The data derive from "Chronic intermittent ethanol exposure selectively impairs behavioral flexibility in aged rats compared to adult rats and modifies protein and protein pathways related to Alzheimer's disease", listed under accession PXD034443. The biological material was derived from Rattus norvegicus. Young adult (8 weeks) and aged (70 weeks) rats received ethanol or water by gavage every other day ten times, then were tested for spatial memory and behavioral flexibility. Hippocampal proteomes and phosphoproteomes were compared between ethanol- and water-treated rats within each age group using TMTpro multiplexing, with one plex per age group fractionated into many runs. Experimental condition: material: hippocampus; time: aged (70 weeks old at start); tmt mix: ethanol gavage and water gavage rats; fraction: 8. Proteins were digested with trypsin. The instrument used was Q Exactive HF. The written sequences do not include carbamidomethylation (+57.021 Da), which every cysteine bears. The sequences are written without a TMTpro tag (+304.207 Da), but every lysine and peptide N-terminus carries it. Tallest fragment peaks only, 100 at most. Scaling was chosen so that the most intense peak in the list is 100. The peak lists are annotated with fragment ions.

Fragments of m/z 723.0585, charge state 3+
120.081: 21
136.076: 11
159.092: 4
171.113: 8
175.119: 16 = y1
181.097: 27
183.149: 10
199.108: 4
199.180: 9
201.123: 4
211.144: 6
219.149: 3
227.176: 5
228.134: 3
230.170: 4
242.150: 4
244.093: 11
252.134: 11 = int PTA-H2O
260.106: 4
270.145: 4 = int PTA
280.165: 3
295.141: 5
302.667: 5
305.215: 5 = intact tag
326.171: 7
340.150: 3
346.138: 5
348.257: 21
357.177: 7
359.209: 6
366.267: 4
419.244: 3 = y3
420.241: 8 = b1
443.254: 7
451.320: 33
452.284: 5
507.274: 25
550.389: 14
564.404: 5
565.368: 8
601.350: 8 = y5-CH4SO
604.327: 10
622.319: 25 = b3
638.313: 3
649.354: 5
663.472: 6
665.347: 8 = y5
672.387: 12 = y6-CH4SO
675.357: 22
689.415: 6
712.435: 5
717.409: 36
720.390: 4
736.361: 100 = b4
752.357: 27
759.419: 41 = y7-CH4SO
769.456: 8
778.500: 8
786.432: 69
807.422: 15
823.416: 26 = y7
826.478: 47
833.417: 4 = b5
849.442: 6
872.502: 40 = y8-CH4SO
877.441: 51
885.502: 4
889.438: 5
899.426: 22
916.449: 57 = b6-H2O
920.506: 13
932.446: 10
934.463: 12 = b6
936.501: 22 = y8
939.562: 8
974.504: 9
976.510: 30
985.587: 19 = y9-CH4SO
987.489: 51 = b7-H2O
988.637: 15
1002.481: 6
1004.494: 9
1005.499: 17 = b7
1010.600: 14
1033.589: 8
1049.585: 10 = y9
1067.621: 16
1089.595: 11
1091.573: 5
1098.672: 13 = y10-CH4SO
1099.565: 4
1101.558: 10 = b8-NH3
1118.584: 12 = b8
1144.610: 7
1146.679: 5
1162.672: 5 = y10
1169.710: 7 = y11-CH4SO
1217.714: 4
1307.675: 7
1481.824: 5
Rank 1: DMANPTALLLSAVM(ox)MLR (confidence 90%); DMANPTALLLSAVMM(ox)LR (confidence 10%)
Elemental formula: C87[13C]7H164N22[15N]2O27S3; Monoisotopic mass: 2166.1535 Da; Backbone bonds with an ion: 12 of 16; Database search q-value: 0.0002; Protein match: Isocitrate dehydrogenase [NAD] subunit alpha, mitochondrial (Idh3a, Q99NA5); Residues: 300-316; Taxon: Rattus norvegicus; Observed mass: 2166.154 Da; Order taken from the database: M2-A3, S11-A12, V13-M14, M15-L16
Apparently also in the isolation window: FLFGGLAGMGATVFVQPLDLVK [z=4] - 451.32: y1, 550.39: y2, 565.37: b2, 663.47: y3, 712.44: b3, 769.46: b4, 778.50: y4, 826.48: b5, 939.56: b6, 988.64: y6, 1010.60: b7, 1067.62: b8